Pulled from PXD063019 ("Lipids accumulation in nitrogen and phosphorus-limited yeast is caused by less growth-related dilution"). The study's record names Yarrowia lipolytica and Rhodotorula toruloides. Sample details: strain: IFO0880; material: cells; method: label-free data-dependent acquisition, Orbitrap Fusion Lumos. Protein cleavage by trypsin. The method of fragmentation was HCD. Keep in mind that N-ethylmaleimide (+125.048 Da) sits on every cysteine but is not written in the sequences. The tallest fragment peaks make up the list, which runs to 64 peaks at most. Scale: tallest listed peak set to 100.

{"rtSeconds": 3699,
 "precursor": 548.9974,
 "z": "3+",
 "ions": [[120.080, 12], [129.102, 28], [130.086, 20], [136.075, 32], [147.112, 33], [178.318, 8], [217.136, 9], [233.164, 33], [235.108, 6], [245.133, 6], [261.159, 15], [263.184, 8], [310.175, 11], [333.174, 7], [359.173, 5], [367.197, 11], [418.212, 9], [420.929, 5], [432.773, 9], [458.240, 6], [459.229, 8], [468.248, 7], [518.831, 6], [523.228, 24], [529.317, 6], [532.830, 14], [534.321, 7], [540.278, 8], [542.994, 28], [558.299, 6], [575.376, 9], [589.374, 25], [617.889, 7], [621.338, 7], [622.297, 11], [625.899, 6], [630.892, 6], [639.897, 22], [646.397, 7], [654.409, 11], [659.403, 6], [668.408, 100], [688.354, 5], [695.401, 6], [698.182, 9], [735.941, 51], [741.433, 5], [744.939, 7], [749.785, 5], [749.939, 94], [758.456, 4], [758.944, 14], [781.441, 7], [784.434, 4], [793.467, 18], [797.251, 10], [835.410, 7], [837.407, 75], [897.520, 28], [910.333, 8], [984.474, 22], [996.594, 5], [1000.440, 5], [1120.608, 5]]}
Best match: RVIRPLESLLTGYK
Confidence in the match: 99%
Alternative assignments: none found
Mods: none | Formula: C75H129N21O20 | Theoretical neutral mass: 1643.9723 Da | Precursor mass error: -1.2 ppm | Matched intensity: 54% | Precursor neutral mass: 1643.970 Da
Fragment annotation: 668.41 b12++, 749.94 b13++, 735.94 y13-H2O++, 147.11 y1, 136.08 Imm-Y, 129.10 y1-H2O, 542.99 p-H2O+++, 589.37 b10++, 639.90 b11++, 130.09 y1-NH3, 532.83 b9++, 120.08 b2-NH3++, 310.18 y2, 367.20 y3, 432.77 b7++, 263.18 b4++, 468.25 y4, 781.44 y7, 744.94 y13++, 630.89 b11-H2O++, 659.40 b12-H2O++, 695.40 y12++